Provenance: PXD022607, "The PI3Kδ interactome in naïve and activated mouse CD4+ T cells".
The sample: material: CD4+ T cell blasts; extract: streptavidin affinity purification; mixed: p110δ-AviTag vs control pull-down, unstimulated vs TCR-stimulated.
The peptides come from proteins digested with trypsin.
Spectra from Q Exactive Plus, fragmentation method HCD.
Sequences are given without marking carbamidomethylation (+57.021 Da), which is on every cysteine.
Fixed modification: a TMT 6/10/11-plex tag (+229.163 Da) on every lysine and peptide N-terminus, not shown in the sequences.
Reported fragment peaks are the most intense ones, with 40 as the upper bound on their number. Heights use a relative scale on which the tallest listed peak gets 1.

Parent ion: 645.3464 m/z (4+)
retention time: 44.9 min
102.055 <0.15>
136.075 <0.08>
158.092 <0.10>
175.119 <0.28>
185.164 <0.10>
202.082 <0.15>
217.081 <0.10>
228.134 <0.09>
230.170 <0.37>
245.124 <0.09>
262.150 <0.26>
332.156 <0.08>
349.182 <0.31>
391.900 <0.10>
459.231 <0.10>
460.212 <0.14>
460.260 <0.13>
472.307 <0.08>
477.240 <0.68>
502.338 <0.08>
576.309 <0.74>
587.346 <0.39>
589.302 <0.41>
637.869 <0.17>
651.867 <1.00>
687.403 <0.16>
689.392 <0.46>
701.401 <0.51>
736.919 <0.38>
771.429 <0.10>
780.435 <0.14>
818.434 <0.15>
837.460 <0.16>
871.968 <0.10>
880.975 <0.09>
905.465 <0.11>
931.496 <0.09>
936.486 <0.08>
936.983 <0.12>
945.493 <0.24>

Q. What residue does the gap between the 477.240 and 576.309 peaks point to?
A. The difference is 99.069, which corresponds to valine (V), residue mass 99.068.

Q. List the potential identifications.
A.
1) TEELNKEVASNSELVQSSR, 99%

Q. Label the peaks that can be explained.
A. immonium E (102.055), y1-NH3 (158.092), y1 (175.119), internal SN (202.082), internal SE (217.081), internal LN (228.134), cleaved tag (230.170), y2-NH3 (245.124), y2 (262.150), y3-NH3 (332.156), y3 (349.182), y4-H2O (459.231), y4-NH3 (460.212), b2 (460.260), internal NK (472.307), y4 (477.240), y5 (576.309), b6++ (587.346), b3 (589.302), b7++ (651.867), y6 (689.392), b8++ (701.401), b9++ (736.919), b10-H2O++ (771.429), b10++ (780.435), y7 (818.434), b11++ (837.460), b12-H2O++ (871.968), b12++ (880.975), y8 (905.465), b13-H2O++ (936.486), b13-NH3++ (936.983), b13++ (945.493)

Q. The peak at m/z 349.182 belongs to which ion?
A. The identity of the m/z 349.182 peak is y3: the last 3 residues (SSR), charge 1+.